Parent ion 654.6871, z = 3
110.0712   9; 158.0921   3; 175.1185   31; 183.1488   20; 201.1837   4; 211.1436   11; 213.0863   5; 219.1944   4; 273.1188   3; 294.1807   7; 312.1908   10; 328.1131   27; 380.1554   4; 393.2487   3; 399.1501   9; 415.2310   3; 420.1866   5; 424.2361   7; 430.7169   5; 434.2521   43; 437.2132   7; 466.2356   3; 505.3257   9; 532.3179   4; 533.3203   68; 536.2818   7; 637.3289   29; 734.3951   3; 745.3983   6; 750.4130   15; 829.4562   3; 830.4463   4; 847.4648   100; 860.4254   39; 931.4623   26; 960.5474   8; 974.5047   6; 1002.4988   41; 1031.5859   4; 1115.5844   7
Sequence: [+304.2054]-EVPDDAALPLTVFDR
Estimated confidence: firm
Modified residues: an iTRAQ 8-plex tag on the N-terminus
Calculated monoisotopic mass: 1961.0413 Da
Error: -0.9 ppm
Share of listed intensity explained: 93%
Backbone bonds with an ion: 12 of 14
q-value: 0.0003
Precursor neutral mass: 1961.039 Da
Order taken from the database: P3-D4, F13-D14
Matched peaks: 158.0921 -> y1-17, 175.1185 -> y1, 183.1488 -> LP-28 internal, 211.1436 -> LP internal, 213.0863 -> PD internal, 273.1188 -> y2-17, 294.1807 -> PLT-18 internal, 312.1908 -> PLT internal, 328.1131 -> PDD internal, 399.1501 -> PDDA internal, 415.2310 -> y7-18^2+, 420.1866 -> y3-17, 424.2361 -> y7^2+, 434.2521 -> b1, 437.2132 -> y3, 505.3257 -> a2, 533.3203 -> b2, 536.2818 -> y4, 637.3289 -> y5, 745.3983 -> b4, 750.4130 -> y6, 829.4562 -> y7-18, 847.4648 -> y7, 860.4254 -> b5, 931.4623 -> b6, 960.5474 -> y8, 974.5047 -> a7, 1002.4988 -> b7, 1031.5859 -> y9, 1115.5844 -> b8

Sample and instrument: Taxonomy: Triticum aestivum. Recorded for this sample: strain: near-isogenic line pair qDSI.4B.1-8; material: flag leaf; time: 7 days after anthesis; fraction: 8. The protein sample was treated with trypsin for digestion. The data come from Q Exactive HF.